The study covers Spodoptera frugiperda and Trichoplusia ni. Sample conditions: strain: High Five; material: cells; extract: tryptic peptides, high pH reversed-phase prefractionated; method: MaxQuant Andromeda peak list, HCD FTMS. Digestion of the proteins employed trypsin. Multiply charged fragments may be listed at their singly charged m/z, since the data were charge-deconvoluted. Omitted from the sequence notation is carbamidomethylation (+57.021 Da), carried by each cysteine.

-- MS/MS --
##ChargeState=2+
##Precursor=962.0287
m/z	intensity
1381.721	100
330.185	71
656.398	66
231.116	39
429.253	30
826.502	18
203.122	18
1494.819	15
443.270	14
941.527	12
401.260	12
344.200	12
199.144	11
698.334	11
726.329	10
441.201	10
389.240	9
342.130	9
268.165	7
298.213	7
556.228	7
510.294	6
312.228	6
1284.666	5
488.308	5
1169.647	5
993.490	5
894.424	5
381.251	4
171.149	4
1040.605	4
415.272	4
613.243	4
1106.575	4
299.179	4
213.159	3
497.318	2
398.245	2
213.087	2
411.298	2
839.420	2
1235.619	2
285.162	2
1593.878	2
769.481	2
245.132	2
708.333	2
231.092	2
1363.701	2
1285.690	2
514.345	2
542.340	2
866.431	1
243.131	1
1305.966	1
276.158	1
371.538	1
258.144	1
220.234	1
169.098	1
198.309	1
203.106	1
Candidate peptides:
1. MVVVLPDEVDGLPAVLEK (confidence 99%)
Modified residues: none; Calculated monoisotopic mass: 1922.0435 Da; Precursor mass error: -0.3 ppm; Explained intensity: 84%; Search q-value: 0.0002; Source protein: Antichymotrypsin-1-like isoform X6 (LOC113502733, A0A7E5WHV3); Protein positions: 253-270; Protein's organism: Trichoplusia ni; Order taken from the database: M1-V2, P13-A14, E17-K18
Explained peaks: internal PA (169.098); internal VV-CO (171.149); internal VV (199.144); a2 (203.122); internal PD (213.087); internal VL (213.159); b2 (231.116); y2-H2O (258.144); internal GLP (268.165); y2 (276.158); internal VVV (298.213); internal VVL (312.228); b3 (330.185); internal PDE (342.130); internal LPAV (381.251); y3 (389.240); a4 (401.260); internal VVVL (411.298); b4 (429.253); internal PDEV (441.201); y4 (488.308); internal PAVLE (510.294); a5 (514.345); b5 (542.340); internal PDEVD (556.228); internal PDEVDG (613.243); y6 (656.398); y7 (769.481); y8 (826.502); y9 (941.527); y10 (1040.605); y11 (1169.647); y12 (1284.666); y13-H2O (1363.701); y13 (1381.721); y14 (1494.819); y15 (1593.878)